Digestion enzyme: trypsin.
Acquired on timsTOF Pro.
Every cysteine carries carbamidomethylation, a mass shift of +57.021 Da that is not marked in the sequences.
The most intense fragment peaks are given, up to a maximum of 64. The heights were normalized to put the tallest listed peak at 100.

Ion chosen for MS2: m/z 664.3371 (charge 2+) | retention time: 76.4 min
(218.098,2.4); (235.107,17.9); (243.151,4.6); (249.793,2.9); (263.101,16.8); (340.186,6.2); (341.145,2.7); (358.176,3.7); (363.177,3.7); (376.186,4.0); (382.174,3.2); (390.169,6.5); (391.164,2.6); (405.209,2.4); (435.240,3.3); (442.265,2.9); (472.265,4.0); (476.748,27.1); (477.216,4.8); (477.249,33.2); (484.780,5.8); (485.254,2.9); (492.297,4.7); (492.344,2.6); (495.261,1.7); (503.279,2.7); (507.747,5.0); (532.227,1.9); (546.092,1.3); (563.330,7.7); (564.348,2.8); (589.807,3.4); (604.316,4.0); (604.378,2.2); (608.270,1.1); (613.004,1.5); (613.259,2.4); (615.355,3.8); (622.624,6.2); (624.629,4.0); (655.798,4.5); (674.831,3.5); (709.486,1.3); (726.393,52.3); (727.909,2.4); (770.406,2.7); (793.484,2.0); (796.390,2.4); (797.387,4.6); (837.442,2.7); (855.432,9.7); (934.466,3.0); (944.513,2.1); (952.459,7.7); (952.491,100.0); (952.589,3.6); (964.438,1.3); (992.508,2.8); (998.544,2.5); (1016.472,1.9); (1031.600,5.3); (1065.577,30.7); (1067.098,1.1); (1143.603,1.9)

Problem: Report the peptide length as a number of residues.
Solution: A total of 11 residues.

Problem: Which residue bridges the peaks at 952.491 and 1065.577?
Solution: The two peaks differ by 113.086; this matches leucine or isoleucine (L/I), residue mass 113.084.

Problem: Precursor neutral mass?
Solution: 1326.660 Da, where the mass equals 2 times (m/z − 1.00728).

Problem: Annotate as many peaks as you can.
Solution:
* 952.49 = y8
* 726.39 = y6
* 1065.58 = y9
* 476.75 = y8^2
* 235.11 = a2
* 263.10 = b2
* 855.43 = y7
* 563.33 = y5
* 390.17 = internal PEY
* 340.19 = internal LPE
* 492.30 = y4
* 376.19 = b3
* 358.18 = b3-H2O
* 382.17 = internal YAF
* 934.47 = y8-H2O
* 837.44 = y7-H2O
* 495.26 = internal YAFI
* 608.27 = internal PEYAF

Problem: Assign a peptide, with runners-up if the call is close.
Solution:
1. DFLPEYAFIGR (high, 99%)

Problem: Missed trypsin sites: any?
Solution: No missed sites.